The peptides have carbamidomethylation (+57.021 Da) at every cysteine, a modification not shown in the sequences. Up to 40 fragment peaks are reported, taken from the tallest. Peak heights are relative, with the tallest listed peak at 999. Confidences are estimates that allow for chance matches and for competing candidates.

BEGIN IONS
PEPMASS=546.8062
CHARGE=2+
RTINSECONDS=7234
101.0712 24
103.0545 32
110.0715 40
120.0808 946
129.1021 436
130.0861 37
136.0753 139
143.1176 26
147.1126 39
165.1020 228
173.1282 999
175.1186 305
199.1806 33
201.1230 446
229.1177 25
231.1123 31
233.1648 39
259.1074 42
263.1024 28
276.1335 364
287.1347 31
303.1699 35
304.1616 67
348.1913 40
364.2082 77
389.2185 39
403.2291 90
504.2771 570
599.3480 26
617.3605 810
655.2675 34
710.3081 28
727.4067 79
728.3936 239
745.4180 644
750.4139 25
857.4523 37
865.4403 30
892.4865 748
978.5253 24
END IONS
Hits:
1) SLFQLTVER - high, 99%
Chemical formula: C49H81N13O15
Precursor mass error: +0.3 ppm
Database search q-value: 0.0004
Peak labels: 101.0712 Q immonium, 120.0808 F immonium, 173.1282 a2, 175.1186 y1, 201.1230 b2, 229.1177 int. VE, 276.1335 int. FQ, 287.1347 y2-NH3, 304.1616 y2, 348.1913 b3, 364.2082 y6-H2O²⁺, 389.2185 int. LFQ, 403.2291 y3, 504.2771 y4, 599.3480 y5-H2O, 617.3605 y5, 727.4067 y6-H2O, 728.3936 y6-NH3, 745.4180 y6, 892.4865 y7

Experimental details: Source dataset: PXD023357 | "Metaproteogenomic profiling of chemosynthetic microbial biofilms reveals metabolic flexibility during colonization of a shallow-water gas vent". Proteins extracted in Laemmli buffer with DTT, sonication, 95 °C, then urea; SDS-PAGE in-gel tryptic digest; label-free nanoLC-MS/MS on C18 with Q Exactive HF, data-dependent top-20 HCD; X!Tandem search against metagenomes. Recorded for this sample: organism: microbial mat metagenome (Epsilon- and Gammaproteobacteria); material: filamentous microbial biofilm; setting: shallow-water marine gas vent, about 3 m depth; extract: total protein, Laemmli buffer and urea, in-gel trypsin digest; method: label-free nanoLC-MS/MS, C18, Q Exactive HF, data-dependent acquisition. The proteins underwent trypsin digestion.